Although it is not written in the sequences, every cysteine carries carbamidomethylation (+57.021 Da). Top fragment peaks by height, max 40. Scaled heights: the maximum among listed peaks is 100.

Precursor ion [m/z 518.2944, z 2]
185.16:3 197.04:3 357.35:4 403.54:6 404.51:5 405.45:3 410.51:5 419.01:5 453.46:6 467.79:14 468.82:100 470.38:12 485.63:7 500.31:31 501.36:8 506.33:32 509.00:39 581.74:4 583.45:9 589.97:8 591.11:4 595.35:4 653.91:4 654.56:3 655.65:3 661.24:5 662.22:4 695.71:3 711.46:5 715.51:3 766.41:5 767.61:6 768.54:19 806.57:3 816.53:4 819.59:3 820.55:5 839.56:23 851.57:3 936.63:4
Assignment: VPAGGALAVDR[Label:13C(6)15N(4)]
Conf.: 0.99
Error: -0.5 ppm
Matched intensity: 53%
Bond coverage: 8 of 10
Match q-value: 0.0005
Protein match: Methylenetetrahydrofolate--tRNA-(uracil-5-)-methyltransferase TrmFO (trmFO, A6QGF1)
Protein positions: 88-98
Taxon: Staphylococcus aureus
Stretches of unproven order: A8-D10
Explained peaks: y1+ at 185.16; y10++ at 468.82; y4+ at 470.38; p-H2O++ at 509.00; y5+ at 583.45; y6+ at 654.56; y7+ at 711.46; y8+ at 768.54; y9+ at 839.56; b10+ at 851.57; y10+ at 936.63

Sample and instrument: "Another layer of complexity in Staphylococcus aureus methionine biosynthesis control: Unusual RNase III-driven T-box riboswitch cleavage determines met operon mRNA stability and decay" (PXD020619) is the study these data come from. The sample originates from Staphylococcus aureus subsp. aureus str. Newman. The sample: strain: Newman; material: cells; medium: chemically defined medium without methionine; treatment: methionine addition after methionine deprivation; dose: 10 mM methionine. Proteolysis: trypsin. Expect fragment mass errors of up to 0.5 m/z.